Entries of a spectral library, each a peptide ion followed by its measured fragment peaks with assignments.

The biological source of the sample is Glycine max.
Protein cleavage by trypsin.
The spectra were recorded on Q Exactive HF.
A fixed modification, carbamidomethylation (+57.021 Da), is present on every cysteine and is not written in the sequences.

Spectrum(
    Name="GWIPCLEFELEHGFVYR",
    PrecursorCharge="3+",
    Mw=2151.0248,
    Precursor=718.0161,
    mz_array=[159.091, 170.059, 175.118, 176.094, 187.085, 216.112, 230.095, 240.132, 244.108, 258.089, 371.175, 500.220, 641.340, 764.431, 778.400, 907.449, 1000.720, 1020.515, 1296.630, 1425.689, 1538.742],
    intensity_array=[8, 15, 15, 6, 13, 29, 14, 6, 100, 38, 21, 9, 24, 13, 32, 12, 9, 10, 14, 10, 11],
    label=["imm(W)", "", "y1", "", "", "a2", "int(PC-28)", "", "b2", "int(PC)", "int(IPC)", "int(PCLE)", "y5", "", "y6", "y7", "", "y8", "y10", "y11", "y12"]
)
Estimated probability: 0.99

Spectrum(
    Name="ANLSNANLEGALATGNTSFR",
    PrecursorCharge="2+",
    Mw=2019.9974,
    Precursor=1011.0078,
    mz_array=[169.060, 175.118, 186.087, 228.134, 238.082, 273.119, 299.171, 386.204, 409.219, 465.210, 483.216, 488.246, 500.247, 510.268, 537.237, 554.257, 571.285, 624.307, 681.330, 781.382, 782.379, 853.415, 966.496, 1037.546, 1038.524, 1094.558, 1223.601, 1336.698, 1337.682, 1420.702, 1433.699, 1450.722, 1507.731, 1521.772, 1522.754, 1523.776, 1635.817, 1636.808, 1649.765, 1722.829],
    intensity_array=[7, 19, 64, 12, 7, 7, 21, 6, 8, 14, 13, 6, 14, 7, 6, 21, 15, 7, 38, 13, 48, 70, 46, 26, 6, 100, 85, 33, 26, 15, 14, 43, 7, 17, 13, 8, 12, 17, 6, 8],
    label=["b2-17", "y1", "b2", "int(NL)", "", "int(SNA)", "b3", "b4", "y3", "", "b5-17", "", "b5", "y4", "", "b6-17", "b6", "y5", "y6", "b8-17", "y7", "y8", "y9", "y10", "", "y11", "y12", "y13", "", "", "y14-17", "y14", "", "y15", "", "", "y16", "y16 iso1", "", "y17"]
)
Estimated probability: 0.99